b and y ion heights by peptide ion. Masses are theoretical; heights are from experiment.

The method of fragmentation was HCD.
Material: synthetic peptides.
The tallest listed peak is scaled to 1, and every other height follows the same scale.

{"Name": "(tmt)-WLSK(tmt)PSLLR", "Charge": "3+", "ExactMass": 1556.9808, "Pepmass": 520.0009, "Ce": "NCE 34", "mz_values": [175.119,288.203,416.250,471.819,487.315,488.319,515.335,529.334,535.842,571.877,579.358,585.372,616.366,635.900,692.442,1029.662], "intensity_values": [1.000,0.030,0.130,0.050,0.730,0.070,0.230,0.080,0.010,0.370,0.360,0.170,0.020,0.730,0.540,0.010], "ann": ["y1","y2","b1","y6++","b4++","y4","y7++","b2","b5++","y8++","b6++","y5","b3","b7++","b8++","y7"]}

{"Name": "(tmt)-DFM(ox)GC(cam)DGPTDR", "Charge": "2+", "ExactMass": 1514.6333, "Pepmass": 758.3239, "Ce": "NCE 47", "mz_values": [175.119,290.146,345.197,488.246,492.266,545.268,639.301,660.295,877.347], "intensity_values": [0.760,0.110,0.730,0.060,0.190,1.000,0.030,0.030,0.040], "ann": ["y1","y2","b1","y4","b2","y5","b3","y6","y8"]}

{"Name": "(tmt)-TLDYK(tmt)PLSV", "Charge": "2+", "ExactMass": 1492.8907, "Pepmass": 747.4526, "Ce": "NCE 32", "mz_values": [205.118,331.218,415.255,444.302,540.329,559.329,588.855,645.397,688.913,722.392,772.513,935.576,1050.603,1079.650,1163.687], "intensity_values": [0.030,0.240,0.170,0.140,1.000,0.950,0.130,0.660,0.500,0.120,0.120,0.520,0.150,0.100,0.110], "ann": ["y2","b1","y4","b2","b5++","b3","b6++","b7++","b8++","b4","y5","y6","y7","b5","y8"]}

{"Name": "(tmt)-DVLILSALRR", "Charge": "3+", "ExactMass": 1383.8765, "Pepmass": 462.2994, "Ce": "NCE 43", "mz_values": [175.119,222.656,258.174,301.690,331.220,345.197,358.232,414.774,444.266,471.316,515.341,520.851,557.350,602.373,605.890,670.434,715.457,783.518,828.541], "intensity_values": [0.880,0.020,0.050,0.100,0.030,0.560,0.100,0.050,1.000,0.040,0.040,0.080,0.900,0.110,0.020,0.200,0.060,0.020,0.020], "ann": ["y1","y3++","y4++","y5++","y2","b1","y6++","y7++","b2","y8++","y4","y9++","b3","y5","b9++","b4","y6","b5","y7"]}